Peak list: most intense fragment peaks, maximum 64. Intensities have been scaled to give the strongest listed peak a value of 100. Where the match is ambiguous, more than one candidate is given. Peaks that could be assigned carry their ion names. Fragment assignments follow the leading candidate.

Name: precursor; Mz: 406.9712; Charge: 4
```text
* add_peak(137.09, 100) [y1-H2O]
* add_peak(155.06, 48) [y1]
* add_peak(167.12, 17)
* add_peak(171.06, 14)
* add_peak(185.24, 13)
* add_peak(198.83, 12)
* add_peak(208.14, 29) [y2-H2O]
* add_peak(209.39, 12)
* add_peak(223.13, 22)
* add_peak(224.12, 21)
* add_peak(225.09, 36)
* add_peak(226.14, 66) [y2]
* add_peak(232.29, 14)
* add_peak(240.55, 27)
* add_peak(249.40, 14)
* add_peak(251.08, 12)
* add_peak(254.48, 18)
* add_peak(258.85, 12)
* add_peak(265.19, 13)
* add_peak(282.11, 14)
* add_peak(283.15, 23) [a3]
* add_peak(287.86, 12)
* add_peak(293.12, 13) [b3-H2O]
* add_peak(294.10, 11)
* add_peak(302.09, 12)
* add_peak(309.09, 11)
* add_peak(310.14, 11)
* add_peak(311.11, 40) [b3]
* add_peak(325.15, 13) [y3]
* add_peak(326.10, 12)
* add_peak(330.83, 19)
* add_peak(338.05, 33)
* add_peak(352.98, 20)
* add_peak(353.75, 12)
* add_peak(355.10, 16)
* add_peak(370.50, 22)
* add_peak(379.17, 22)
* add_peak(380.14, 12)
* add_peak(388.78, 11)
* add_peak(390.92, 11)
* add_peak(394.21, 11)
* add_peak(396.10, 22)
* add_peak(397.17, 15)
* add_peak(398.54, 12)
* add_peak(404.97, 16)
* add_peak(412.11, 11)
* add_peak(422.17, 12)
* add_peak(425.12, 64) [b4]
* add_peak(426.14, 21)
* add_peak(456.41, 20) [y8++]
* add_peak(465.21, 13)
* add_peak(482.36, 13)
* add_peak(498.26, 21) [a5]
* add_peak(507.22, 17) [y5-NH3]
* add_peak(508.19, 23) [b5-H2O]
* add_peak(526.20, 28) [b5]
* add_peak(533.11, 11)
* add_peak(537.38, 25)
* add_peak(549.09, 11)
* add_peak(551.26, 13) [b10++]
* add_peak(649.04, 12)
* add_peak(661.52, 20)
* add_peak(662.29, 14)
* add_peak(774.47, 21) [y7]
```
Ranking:
#1 R(+10)GSNTTSHLHQAVAK(+8) (confidence 0.99)
Mods: a heavy SILAC label on R1 and a heavy SILAC label on K15; Formula: C54[13C]12H111N19[15N]6O22; Theoretical neutral mass: 1623.8560 Da; Precursor mass error: -0.2 ppm; Cleavages seen: 9 of 14; Observed mass: 1623.856 Da

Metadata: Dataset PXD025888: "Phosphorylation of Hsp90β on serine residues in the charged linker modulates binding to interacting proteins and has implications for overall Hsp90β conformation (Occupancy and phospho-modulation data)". The sample comes from Homo sapiens. The experiment used Orbitrap Fusion as its mass spectrometer. Fragment m/z values are accurate only to about 0.5.